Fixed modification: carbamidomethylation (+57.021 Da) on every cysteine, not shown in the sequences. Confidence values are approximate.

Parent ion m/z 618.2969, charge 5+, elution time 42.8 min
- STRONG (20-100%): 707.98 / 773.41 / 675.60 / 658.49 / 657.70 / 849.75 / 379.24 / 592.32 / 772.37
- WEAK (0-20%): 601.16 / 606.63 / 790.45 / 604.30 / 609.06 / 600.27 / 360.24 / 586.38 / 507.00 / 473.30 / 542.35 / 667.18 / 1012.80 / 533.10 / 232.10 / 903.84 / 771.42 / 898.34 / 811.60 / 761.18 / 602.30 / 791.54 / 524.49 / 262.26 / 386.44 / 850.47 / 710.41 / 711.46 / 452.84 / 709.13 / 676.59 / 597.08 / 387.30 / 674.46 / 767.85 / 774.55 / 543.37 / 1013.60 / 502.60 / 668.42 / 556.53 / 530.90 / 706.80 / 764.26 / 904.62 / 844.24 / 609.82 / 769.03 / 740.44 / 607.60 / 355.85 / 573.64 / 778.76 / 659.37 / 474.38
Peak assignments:
* 232.10 = y2
* 379.24 = y3
* 542.35 = y4
* 771.42 = y6
* 592.32 = y15³⁺
* 600.27 = b9²⁺
* 675.60 = b16³⁺
* 707.98 = b17³⁺
* 773.41 = b19³⁺
* 849.75 = b21³⁺
* 657.70 = b10²⁺ or y5
* 543.37 = y4 iso1
Peptide: TWEYQHTRPDPRPFPDPPVNDYFGR
Estimated probability: 99%
Monoisotopic mass: 3086.4424 Da; Share of listed intensity explained: 51%; Bond coverage: 8 of 24; Source protein: Large ribosomal subunit protein uL23m (Tb11.03.0260, Q387G3); Protein positions: 67-91; Observed mass: 3086.448 Da; Residues the ladder does not order: T1-P9, P11-D16, P18-V19, N20-D21, G24-R25

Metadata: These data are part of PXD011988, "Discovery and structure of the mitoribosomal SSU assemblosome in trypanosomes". Sample source (organism): Trypanosoma brucei brucei TREU927. Affinity-purified small subunit assembly intermediate of the Trypanosoma brucei mitochondrial ribosome was analysed by LC-MS/MS to inventory mitoribosomal proteins and maturation factors. The inventory supported a cryo-EM structure. No comparison groups are designed. Sample details: strain: TREU927; material: affinity-purified mitoribosomal small subunit assembly intermediate. Peptides were generated by digestion with trypsin. The peptides were measured on LTQ Orbitrap Elite. Expect fragment mass errors of up to 0.5 m/z.